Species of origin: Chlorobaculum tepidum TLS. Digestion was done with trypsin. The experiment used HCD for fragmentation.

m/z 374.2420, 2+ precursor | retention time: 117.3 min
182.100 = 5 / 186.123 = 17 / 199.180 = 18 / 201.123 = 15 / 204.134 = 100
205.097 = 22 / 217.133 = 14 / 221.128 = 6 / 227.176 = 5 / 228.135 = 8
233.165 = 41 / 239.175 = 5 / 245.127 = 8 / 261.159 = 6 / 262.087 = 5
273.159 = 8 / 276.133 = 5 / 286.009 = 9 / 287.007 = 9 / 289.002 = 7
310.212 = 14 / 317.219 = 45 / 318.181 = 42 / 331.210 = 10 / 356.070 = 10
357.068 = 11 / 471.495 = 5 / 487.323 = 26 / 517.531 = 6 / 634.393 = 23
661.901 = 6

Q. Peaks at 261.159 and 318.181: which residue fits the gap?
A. gap=57.022; residue=glycine (G); residue mass=57.021

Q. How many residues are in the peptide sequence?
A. Peptide length = 7 residues.

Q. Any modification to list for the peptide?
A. None to report.

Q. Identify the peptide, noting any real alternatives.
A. IFGLIGK - confident, 99%

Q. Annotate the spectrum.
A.
m/z 204.13: y2
m/z 317.22: y3
m/z 318.18: b3
m/z 233.17: a2
m/z 487.32: y5
m/z 634.39: y6
m/z 205.10: internal FG
m/z 199.18: internal LI-CO
m/z 186.12: y2-H2O
m/z 261.16: b2
m/z 227.18: internal LI

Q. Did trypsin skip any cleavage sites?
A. No missed cleavages.

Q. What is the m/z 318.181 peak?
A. m/z: 318.181 | Ion: b3 | Description: the first 3 residues (IFG), charge 1+

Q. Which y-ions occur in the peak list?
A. y2, y3, y5 and y6.

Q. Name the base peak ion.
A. m/z 204.134, ion y2, the last 2 residues (GK), charge 1+.